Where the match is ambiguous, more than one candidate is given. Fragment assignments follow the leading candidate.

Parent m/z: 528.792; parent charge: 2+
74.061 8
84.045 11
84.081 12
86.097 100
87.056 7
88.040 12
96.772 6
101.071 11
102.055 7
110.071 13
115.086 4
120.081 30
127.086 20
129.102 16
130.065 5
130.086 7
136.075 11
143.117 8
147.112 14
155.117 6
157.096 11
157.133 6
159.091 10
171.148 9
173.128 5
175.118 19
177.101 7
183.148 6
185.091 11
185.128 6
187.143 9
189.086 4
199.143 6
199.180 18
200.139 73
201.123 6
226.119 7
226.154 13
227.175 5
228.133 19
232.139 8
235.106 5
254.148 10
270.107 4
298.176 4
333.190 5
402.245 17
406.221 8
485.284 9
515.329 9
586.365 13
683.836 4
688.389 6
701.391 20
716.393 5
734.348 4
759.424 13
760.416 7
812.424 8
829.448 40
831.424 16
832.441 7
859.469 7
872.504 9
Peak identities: y1 175.118, y2 232.139, y4 402.245, y5 515.329, y6 586.365, y7 701.391, y8 829.448, b2 228.133, y8-NH3 812.424, y8-H2O^2 406.221, a1 87.056, a2 200.139, int. AL-CO 157.133, int. AL 185.128, imm Q-NH3 84.045, imm L/I 86.097, imm D 88.040, imm Q 101.071
Plausible peptides:
1. [+57.0215]-GLQDALGLGR, medium, 65%
Precursor neutral mass: 1055.569 Da

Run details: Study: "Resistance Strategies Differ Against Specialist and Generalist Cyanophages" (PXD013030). Recorded for this sample: organism: Synechococcus; treatment: cyanophage infection. Peptides were generated by digestion with trypsin. Spectra were recorded on Q Exactive using HCD fragmentation.